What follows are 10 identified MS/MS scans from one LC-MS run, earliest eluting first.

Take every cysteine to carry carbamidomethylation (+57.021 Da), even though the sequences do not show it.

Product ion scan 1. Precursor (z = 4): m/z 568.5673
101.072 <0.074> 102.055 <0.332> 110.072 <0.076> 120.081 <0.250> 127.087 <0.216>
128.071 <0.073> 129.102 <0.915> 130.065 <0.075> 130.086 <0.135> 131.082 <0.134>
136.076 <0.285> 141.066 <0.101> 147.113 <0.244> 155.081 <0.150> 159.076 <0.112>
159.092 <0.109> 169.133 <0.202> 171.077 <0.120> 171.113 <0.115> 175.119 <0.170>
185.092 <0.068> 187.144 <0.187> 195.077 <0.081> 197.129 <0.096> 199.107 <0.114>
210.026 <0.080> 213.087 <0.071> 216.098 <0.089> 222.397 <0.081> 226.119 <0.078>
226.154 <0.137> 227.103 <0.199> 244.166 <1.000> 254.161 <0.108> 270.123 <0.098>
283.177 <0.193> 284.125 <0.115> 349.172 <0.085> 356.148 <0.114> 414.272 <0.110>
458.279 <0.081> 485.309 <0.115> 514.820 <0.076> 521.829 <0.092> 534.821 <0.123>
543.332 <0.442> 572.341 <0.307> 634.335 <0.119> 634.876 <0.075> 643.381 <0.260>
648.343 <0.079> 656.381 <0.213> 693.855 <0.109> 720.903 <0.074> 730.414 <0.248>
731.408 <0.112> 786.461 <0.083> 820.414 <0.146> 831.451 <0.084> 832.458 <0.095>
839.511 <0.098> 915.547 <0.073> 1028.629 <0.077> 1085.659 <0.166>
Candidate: [+43.0058]-KKPRPPPALGPEETSASAGLPK - very strong
Theoretical neutral mass: 2270.2383 Da
Residues whose order the peaks leave open: K1-A8, P11-E12, G19-L20
What each peak is: 147.113 -> y1 | 244.166 -> y2 | 414.272 -> y4 | 485.309 -> y5 | 572.341 -> y6 | 643.381 -> y7 | 730.414 -> y8 | 831.451 -> y9 | 915.547 -> b8 | 458.279 -> b8(2+) | 1028.629 -> b9 | 514.820 -> b9(2+) | 1085.659 -> b10 | 543.332 -> b10(2+) | 656.381 -> b12(2+) | 720.903 -> b13(2+) | 129.102 -> y1-18 | 130.086 -> y1-17 | 226.154 -> y2-18 | 283.177 -> b2-17 | 534.821 -> b10-17(2+) | 216.098 -> internal SAG | 284.125 -> internal GPE | 356.148 -> internal PEE | 102.055 -> immonium E

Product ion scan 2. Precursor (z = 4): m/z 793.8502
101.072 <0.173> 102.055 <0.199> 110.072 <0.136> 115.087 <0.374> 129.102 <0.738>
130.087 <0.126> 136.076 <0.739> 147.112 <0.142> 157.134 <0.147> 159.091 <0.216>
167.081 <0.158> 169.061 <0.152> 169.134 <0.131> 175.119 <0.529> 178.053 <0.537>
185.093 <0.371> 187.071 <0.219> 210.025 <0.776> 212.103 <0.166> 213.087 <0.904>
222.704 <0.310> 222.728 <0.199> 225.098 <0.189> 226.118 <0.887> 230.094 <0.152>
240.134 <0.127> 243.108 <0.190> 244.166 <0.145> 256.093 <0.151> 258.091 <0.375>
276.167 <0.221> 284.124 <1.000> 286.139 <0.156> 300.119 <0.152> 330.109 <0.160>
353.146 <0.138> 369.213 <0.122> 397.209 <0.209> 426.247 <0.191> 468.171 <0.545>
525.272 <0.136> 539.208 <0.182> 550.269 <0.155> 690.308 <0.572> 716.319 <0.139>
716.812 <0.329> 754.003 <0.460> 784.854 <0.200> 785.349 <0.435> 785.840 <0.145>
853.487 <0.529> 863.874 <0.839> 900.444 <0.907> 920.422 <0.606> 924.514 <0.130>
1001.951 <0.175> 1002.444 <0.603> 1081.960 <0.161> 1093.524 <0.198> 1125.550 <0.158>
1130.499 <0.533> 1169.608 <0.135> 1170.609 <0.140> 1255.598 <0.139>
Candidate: EGSPDALQNPCYIGTHGCDTNAACRPGPR isolated at M+1 - strong
Theoretical neutral mass: 3170.3716 Da
Residues whose order the peaks leave open: E1-G2, S3-N9, G14-T15, G17-D19, T20-R25, P26-P28
What each peak is: 175.119 -> y1 | 426.247 -> y4 | 550.269 -> y10(2+) | 716.319 -> y13(2+) | 784.854 -> y14(2+) | 863.874 -> y16(2+) | 920.422 -> y17(2+) | 1001.951 -> y18(2+) | 1081.960 -> y19(2+) | 1130.499 -> y20(2+) | 754.003 -> y20(3+) | 187.071 -> b2 | 169.061 -> b2-18 | 256.093 -> b3-18 | 353.146 -> b4-18 | 468.171 -> b5-18 | 539.208 -> b6-18 | 102.055 -> a1 | 284.124 -> internal PDA | 300.119 -> internal SPD | 397.209 -> internal PDAL | 101.072 -> immonium Q | 110.072 -> immonium H | 136.076 -> immonium Y | 785.349 -> y14(2+) M+1 | 1002.444 -> y18(2+) M+1

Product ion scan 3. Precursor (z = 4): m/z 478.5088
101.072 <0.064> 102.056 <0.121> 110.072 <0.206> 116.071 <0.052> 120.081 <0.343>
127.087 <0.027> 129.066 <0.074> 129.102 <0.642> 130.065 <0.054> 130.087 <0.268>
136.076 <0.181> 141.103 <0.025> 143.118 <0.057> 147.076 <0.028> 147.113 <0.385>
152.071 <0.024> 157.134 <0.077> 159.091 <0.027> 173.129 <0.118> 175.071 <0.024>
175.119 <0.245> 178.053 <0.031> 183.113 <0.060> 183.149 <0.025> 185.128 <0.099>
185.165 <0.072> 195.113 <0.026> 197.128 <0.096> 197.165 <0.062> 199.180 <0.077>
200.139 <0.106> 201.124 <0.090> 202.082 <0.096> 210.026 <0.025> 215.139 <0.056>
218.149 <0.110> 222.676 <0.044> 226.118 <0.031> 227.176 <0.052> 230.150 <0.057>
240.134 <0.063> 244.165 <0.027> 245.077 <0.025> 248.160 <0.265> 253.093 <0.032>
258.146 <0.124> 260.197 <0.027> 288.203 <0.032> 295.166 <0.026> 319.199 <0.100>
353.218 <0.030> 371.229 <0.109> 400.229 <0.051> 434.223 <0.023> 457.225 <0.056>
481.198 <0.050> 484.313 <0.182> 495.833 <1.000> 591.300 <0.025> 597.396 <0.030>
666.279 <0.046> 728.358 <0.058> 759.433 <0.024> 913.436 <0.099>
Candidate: KELILSSNIGQHDLDTK - very strong
Theoretical neutral mass: 1910.0109 Da
Residues whose order the peaks leave open: K1-E2, S6-I9, G10-Q11, D13-D15
What each peak is: 147.113 -> y1 | 248.160 -> y2 | 591.300 -> y5 | 728.358 -> y6 | 913.436 -> y8 | 457.225 -> y8(2+) | 258.146 -> b2 | 371.229 -> b3 | 484.313 -> b4 | 597.396 -> b5 | 129.102 -> y1-18 | 130.087 -> y1-17 | 116.071 -> y2-17(2+) | 240.134 -> b2-18 | 353.218 -> b3-18 | 230.150 -> a2 | 101.072 -> immonium Q | 102.056 -> immonium E | 110.072 -> immonium H

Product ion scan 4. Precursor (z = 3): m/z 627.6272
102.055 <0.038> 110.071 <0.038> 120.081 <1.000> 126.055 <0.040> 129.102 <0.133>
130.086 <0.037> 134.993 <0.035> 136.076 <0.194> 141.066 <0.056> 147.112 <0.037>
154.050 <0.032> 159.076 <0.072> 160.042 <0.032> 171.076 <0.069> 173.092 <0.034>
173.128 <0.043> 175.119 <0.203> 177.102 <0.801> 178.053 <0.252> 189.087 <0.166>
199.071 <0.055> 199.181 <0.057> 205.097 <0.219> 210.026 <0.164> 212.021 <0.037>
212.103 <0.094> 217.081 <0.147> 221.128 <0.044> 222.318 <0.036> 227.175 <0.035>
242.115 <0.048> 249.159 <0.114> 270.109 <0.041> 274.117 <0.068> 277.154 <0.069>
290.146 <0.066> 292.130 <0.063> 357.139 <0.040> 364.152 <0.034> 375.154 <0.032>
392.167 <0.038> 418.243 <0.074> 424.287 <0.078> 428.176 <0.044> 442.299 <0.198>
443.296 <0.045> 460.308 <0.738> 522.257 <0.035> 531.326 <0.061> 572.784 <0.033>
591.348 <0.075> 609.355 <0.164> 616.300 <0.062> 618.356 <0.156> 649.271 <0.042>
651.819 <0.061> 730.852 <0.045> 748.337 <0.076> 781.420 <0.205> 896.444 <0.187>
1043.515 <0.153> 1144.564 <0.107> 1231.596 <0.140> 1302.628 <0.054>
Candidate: GFSEGTASTFDYSLKDR - very strong
Theoretical neutral mass: 1879.8588 Da
Residues whose order the peaks leave open: G1-F2, G5-T6
What each peak is: 175.119 -> y1 | 290.146 -> y2 | 418.243 -> y3 | 531.326 -> y4 | 618.356 -> y5 | 781.420 -> y6 | 896.444 -> y7 | 1043.515 -> y8 | 522.257 -> y8(2+) | 1144.564 -> y9 | 572.784 -> y9(2+) | 1231.596 -> y10 | 616.300 -> y10(2+) | 1302.628 -> y11 | 651.819 -> y11(2+) | 730.852 -> y13(2+) | 205.097 -> b2 | 292.130 -> b3 | 274.117 -> b3-18 | 177.102 -> a2 | 141.066 -> internal GT-18 | 159.076 -> internal GT | 171.076 -> internal ST-18 | 173.092 -> internal TA | 189.087 -> internal ST | 199.071 -> internal SE-18 | 217.081 -> internal SE | 364.152 -> internal FSE | 375.154 -> internal SEGT | 102.055 -> immonium E | 120.081 -> immonium F | 136.076 -> immonium Y

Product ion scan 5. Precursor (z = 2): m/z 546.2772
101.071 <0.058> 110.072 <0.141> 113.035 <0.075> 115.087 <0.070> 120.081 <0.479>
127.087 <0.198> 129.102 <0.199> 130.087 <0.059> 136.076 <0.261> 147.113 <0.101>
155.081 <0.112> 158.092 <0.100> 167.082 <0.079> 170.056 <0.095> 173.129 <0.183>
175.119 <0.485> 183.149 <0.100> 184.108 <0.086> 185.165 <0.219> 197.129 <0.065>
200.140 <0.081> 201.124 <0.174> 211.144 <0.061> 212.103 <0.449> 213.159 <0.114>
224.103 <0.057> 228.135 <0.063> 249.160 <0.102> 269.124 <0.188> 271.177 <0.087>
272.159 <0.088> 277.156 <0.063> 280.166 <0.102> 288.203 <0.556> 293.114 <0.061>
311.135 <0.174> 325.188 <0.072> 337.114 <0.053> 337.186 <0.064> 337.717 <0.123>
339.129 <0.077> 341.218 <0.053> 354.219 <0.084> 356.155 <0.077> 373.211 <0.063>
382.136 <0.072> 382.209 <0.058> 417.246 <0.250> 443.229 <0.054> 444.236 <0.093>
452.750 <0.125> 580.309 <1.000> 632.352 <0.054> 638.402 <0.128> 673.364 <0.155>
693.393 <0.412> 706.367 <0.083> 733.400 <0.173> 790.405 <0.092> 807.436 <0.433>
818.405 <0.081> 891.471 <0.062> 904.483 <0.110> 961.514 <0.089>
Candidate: [+43.0058]-SGPNIYELR - very strong
Theoretical neutral mass: 1090.5407 Da
Residues whose order the peaks leave open: none
What each peak is: 175.119 -> y1 | 288.203 -> y2 | 417.246 -> y3 | 580.309 -> y4 | 693.393 -> y5 | 807.436 -> y6 | 904.483 -> y7 | 452.750 -> y7(2+) | 961.514 -> y8 | 158.092 -> y1-17 | 271.177 -> y2-17 | 790.405 -> y6-17 | 444.236 -> y7-17(2+) | 170.056 -> b2-18 | 382.136 -> b4-17 | 127.087 -> internal GP-28 | 155.081 -> internal GP | 184.108 -> internal PN-28 | 200.140 -> internal NI-28 | 212.103 -> internal PN | 228.135 -> internal NI | 249.160 -> internal IY-28 | 269.124 -> internal GPN | 277.156 -> internal IY | 293.114 -> internal YE | 325.188 -> internal PNI | 382.209 -> internal GPNI | 136.076 -> immonium Y

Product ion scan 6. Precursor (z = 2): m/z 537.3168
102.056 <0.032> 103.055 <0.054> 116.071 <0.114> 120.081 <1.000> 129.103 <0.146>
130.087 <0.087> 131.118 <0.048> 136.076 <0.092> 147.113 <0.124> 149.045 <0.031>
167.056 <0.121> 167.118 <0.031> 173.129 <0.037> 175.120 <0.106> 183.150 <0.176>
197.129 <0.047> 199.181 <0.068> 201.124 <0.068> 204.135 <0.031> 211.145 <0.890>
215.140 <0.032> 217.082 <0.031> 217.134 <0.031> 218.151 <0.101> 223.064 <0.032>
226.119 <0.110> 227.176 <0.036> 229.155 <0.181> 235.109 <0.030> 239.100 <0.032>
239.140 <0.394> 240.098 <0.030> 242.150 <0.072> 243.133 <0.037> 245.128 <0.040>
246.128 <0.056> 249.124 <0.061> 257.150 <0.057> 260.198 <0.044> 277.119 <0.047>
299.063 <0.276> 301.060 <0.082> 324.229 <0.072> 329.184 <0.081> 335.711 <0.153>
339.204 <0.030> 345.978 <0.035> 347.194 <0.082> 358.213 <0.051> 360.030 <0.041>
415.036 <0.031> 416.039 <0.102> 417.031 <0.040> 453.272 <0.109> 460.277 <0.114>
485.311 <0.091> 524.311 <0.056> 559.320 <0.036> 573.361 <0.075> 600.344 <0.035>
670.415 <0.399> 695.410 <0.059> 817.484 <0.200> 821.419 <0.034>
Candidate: [+42.0106]-TLFPLIEAK - very strong
Theoretical neutral mass: 1072.6168 Da
Residues whose order the peaks leave open: T1-L2
What each peak is: 147.113 -> y1 | 218.151 -> y2 | 347.194 -> y3 | 460.277 -> y4 | 573.361 -> y5 | 670.415 -> y6 | 335.711 -> y6(2+) | 817.484 -> y7 | 257.150 -> b2 | 129.103 -> y1-18 | 130.087 -> y1-17 | 201.124 -> y2-17 | 329.184 -> y3-18 | 239.140 -> b2-18 | 116.071 -> a1 | 229.155 -> a2 | 183.150 -> internal PL-28 | 199.181 -> internal LI-28 | 211.145 -> internal PL | 215.140 -> internal IE-28 | 217.134 -> internal FP-28 | 227.176 -> internal LI | 243.133 -> internal IE | 245.128 -> internal FP | 324.229 -> internal PLI | 358.213 -> internal LFP | 453.272 -> internal PLIE | 524.311 -> internal PLIEA | 102.056 -> immonium E | 120.081 -> immonium F

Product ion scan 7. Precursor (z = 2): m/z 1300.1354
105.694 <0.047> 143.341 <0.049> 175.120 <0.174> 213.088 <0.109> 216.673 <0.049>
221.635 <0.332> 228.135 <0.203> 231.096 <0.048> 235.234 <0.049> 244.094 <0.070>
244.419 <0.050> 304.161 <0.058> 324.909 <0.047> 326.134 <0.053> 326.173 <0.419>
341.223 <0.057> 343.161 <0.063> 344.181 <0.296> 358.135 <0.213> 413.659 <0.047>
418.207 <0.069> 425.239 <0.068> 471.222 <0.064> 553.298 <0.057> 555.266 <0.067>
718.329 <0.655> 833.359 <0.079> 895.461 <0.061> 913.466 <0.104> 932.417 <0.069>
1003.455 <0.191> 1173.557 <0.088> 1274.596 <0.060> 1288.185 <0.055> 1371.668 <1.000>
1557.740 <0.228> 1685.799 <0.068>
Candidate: ETLVQDNIQWPTGLAVDYHNER isolated at M+1 - strong
Theoretical neutral mass: 2597.2510 Da
Residues whose order the peaks leave open: E1-T2, V4-I8, G13-L14
What each peak is: 175.120 -> y1 | 304.161 -> y2 | 418.207 -> y3 | 555.266 -> y4 | 718.329 -> y5 | 833.359 -> y6 | 932.417 -> y7 | 1003.455 -> y8 | 1173.557 -> y10 | 1274.596 -> y11 | 1371.668 -> y12 | 1557.740 -> y13 | 1685.799 -> y14 | 231.096 -> b2 | 344.181 -> b3 | 913.466 -> b8 | 213.088 -> b2-18 | 326.173 -> b3-18 | 425.239 -> b4-18 | 553.298 -> b5-18 | 895.461 -> b8-18 | 228.135 -> internal VQ | 244.094 -> internal QD | 343.161 -> internal VQD | 358.135 -> internal QDN | 471.222 -> internal QDNI

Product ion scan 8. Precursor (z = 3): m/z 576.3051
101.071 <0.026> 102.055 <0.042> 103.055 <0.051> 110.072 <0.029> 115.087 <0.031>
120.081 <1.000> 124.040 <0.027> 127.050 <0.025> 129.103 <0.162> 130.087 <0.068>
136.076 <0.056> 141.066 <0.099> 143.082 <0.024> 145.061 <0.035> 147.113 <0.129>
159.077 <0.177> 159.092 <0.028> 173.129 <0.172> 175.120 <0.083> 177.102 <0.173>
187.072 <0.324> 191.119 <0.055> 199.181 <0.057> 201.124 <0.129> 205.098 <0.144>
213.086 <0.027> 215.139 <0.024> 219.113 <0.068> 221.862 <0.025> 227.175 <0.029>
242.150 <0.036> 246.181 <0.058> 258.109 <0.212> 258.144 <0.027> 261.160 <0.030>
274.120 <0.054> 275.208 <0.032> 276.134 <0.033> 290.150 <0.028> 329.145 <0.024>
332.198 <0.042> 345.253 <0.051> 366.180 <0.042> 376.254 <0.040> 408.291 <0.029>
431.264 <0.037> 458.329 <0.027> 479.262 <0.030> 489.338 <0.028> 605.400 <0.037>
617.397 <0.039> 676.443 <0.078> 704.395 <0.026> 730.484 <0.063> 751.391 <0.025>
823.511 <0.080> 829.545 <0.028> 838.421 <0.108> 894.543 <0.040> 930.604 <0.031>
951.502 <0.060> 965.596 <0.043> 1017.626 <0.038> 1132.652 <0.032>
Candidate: DGFGFADSTVLQLTKK - very strong
Theoretical neutral mass: 1725.8938 Da
Residues whose order the peaks leave open: D1-F3, G4-A6
What each peak is: 147.113 -> y1 | 275.208 -> y2 | 376.254 -> y3 | 489.338 -> y4 | 617.397 -> y5 | 730.484 -> y6 | 829.545 -> y7 | 930.604 -> y8 | 1017.626 -> y9 | 1132.652 -> y10 | 704.395 -> y13(2+) | 129.103 -> y1-18 | 130.087 -> y1-17 | 145.061 -> a2 | 276.134 -> internal GFA | 101.071 -> immonium Q | 120.081 -> immonium F

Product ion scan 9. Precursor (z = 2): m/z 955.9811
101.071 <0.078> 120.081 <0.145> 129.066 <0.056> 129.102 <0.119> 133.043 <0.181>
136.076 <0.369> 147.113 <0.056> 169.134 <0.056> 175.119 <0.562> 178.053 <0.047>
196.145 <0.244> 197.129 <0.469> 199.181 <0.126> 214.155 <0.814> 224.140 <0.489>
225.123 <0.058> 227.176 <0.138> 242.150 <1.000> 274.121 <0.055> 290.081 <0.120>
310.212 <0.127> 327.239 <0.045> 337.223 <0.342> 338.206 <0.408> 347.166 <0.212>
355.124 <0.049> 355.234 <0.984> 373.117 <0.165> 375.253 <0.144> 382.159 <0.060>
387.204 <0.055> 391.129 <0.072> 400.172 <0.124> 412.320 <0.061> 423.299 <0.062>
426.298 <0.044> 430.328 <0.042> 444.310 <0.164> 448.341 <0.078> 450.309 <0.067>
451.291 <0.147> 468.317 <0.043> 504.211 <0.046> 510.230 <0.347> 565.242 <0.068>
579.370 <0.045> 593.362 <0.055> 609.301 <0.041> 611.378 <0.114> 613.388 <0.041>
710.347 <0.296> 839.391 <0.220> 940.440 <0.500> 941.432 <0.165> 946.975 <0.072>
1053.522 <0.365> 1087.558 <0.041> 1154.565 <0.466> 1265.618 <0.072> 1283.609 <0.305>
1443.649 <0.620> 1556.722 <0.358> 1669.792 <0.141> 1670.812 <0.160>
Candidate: QLLLCETLTETVYGDR - very strong
Theoretical neutral mass: 1909.9455 Da
Residues whose order the peaks leave open: Q1-L2, G14-D15
What each peak is: 175.119 -> y1 | 347.166 -> y3 | 510.230 -> y4 | 609.301 -> y5 | 710.347 -> y6 | 839.391 -> y7 | 940.440 -> y8 | 1053.522 -> y9 | 1154.565 -> y10 | 1283.609 -> y11 | 1443.649 -> y12 | 1556.722 -> y13 | 1669.792 -> y14 | 242.150 -> b2 | 355.234 -> b3 | 468.317 -> b4 | 1265.618 -> y11-18 | 224.140 -> b2-18 | 225.123 -> b2-17 | 337.223 -> b3-18 | 338.206 -> b3-17 | 450.309 -> b4-18 | 451.291 -> b4-17 | 101.071 -> a1 | 214.155 -> a2 | 327.239 -> a3 | 946.975 -> precursor-18(2+) | 199.181 -> internal LL-28 | 227.176 -> internal LL | 274.121 -> internal LC | 290.081 -> internal CE | 373.117 -> internal CET-18 | 387.204 -> internal LLC | 391.129 -> internal CET | 504.211 -> internal LCET | 133.043 -> immonium C(cam) | 136.076 -> immonium Y

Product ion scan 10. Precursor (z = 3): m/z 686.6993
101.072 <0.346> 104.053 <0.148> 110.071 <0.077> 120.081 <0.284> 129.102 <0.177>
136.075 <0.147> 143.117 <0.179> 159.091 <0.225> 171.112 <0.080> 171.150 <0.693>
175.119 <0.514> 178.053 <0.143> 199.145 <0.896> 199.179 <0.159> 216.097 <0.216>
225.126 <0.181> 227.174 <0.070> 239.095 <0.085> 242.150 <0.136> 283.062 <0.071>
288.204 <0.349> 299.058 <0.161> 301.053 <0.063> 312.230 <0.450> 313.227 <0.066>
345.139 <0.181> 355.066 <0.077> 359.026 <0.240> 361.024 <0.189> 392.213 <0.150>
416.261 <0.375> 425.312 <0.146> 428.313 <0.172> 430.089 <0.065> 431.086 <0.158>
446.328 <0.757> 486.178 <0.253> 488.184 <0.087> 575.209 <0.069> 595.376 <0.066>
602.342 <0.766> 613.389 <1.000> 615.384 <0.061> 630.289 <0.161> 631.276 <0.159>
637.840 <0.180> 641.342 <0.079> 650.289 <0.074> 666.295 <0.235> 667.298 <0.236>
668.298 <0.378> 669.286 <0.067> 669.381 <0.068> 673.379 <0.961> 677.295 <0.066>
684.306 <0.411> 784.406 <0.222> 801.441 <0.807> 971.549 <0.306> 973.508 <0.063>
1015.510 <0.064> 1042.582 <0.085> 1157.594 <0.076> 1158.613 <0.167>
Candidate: VVLLSQEMDAGLQAWQLR isolated at M+1 - strong
Theoretical neutral mass: 2056.0775 Da
Residues whose order the peaks leave open: S5-M8, G11-L12
What each peak is: 175.119 -> y1 | 288.204 -> y2 | 416.261 -> y3 | 602.342 -> y4 | 673.379 -> y5 | 801.441 -> y6 | 971.549 -> y8 | 1042.582 -> y9 | 1157.594 -> y10 | 199.145 -> b2 | 312.230 -> b3 | 425.312 -> b4 | 1015.510 -> b9 | 784.406 -> y6-17 | 171.150 -> a2 | 143.117 -> internal GL-28 | 171.112 -> internal GL | 199.179 -> internal LL-28 | 216.097 -> internal SQ | 227.174 -> internal LL | 242.150 -> internal LQ | 345.139 -> internal SQE | 101.072 -> immonium Q | 104.053 -> immonium M | 159.091 -> immonium W

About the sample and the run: Taxonomy: Homo sapiens. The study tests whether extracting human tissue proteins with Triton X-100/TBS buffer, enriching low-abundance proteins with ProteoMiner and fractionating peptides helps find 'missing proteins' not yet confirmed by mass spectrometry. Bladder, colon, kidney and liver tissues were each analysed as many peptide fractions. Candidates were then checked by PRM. The sample: material: colon tissue; method: LC-MS/MS, Q Exactive HF. The protease used was trypsin. The experiment used HCD for fragmentation.